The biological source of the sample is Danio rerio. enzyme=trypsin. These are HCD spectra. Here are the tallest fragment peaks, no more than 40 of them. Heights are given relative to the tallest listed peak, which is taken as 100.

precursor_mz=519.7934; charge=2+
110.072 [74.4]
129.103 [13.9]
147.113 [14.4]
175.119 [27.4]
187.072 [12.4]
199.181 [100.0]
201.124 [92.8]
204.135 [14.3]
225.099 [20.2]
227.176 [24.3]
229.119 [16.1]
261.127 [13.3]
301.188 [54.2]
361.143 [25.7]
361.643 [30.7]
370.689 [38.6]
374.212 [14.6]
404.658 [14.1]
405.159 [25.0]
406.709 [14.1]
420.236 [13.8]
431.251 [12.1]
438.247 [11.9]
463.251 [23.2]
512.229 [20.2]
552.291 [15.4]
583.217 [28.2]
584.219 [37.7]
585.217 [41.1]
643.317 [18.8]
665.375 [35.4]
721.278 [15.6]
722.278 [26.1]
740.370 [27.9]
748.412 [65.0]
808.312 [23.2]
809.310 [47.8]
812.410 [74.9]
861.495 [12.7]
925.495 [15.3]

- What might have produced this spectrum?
  IIM[Oxidation]LNHPGK
How sure: firm, 99%
Next best: nothing close

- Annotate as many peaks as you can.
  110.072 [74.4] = Imm-H
129.103 [13.9] = y1-H2O+
147.113 [14.4] = y1+
175.119 [27.4] = ?
187.072 [12.4] = ?
199.181 [100.0] = a2+
201.124 [92.8] = ?
204.135 [14.3] = y2+
225.099 [20.2] = ?
227.176 [24.3] = b2+
229.119 [16.1] = ?
261.127 [13.3] = internal-IM[Oxidation]
301.188 [54.2] = y3+
361.143 [25.7] = ?
361.643 [30.7] = ?
370.689 [38.6] = ?
374.212 [14.6] = b3+
404.658 [14.1] = ?
405.159 [25.0] = ?
406.709 [14.1] = y7++
420.236 [13.8] = y4-H2O+
431.251 [12.1] = y8-CH4SO++
438.247 [11.9] = y4+
463.251 [23.2] = y8++
512.229 [20.2] = internal-M[Oxidation]LNH
552.291 [15.4] = y5+
583.217 [28.2] = ?
584.219 [37.7] = ?
585.217 [41.1] = ?
643.317 [18.8] = ?
665.375 [35.4] = y6+
721.278 [15.6] = ?
722.278 [26.1] = ?
740.370 [27.9] = ?
748.412 [65.0] = y7-CH4SO+
808.312 [23.2] = ?
809.310 [47.8] = ?
812.410 [74.9] = y7+
861.495 [12.7] = y8-CH4SO+
925.495 [15.3] = y8+

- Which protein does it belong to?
  Elongation factor 1-alpha (eef1a1l3, Q7ZWA1), residues 369 to 377.

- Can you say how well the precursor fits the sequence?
  Using the theoretical m/z of 519.7919, one obtains an error of +2.9 ppm.

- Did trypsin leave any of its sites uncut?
  None.